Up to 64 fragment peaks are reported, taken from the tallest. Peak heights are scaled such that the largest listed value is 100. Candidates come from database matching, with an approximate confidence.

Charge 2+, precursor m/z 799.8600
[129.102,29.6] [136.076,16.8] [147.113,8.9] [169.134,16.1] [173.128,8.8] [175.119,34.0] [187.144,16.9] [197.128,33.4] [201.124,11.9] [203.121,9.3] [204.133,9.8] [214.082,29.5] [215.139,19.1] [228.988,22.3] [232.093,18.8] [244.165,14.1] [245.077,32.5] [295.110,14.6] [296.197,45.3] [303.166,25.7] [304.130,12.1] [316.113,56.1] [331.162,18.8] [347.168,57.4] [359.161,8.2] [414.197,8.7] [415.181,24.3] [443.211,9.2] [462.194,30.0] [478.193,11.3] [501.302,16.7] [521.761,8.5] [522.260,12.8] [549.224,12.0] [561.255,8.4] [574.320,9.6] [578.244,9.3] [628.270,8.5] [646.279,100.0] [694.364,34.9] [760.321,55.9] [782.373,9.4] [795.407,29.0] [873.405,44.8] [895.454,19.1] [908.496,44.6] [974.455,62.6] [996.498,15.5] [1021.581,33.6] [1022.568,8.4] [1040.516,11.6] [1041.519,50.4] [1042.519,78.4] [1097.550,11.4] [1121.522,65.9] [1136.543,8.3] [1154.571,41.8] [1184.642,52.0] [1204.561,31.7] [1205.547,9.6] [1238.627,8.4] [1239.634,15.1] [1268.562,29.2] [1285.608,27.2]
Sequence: SSGVM(ox)FTLNPSN(deam)GDR
Confidence: firm
Close rivals: n/a
Calculated mass: 1597.7042 Da
Backbone bonds with an ion: 11 of 14
Neutral mass: 1597.705 Da
Labelled peaks: 646.279 (y6+), 1121.522 (y10+), 974.455 (y9+), 347.168 (y3+), 760.321 (y7+), 873.405 (y8+), 175.119 (y1+), 1204.561 (y11-CH4SO+), 462.194 (y4+), 214.082 (b3-H2O+), 1268.562 (y11+), 303.166 (a4+), 331.162 (b4+), 232.093 (b3+), 304.130 (GVM(ox) internal), 549.224 (y5+), 478.193 (b5+), 414.197 (b5-CH4SO+), 628.270 (y6-H2O+)

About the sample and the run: Proteins were proteolysed with trypsin. Note that the data were acquired on Orbitrap Exploris 480 with HCD fragmentation.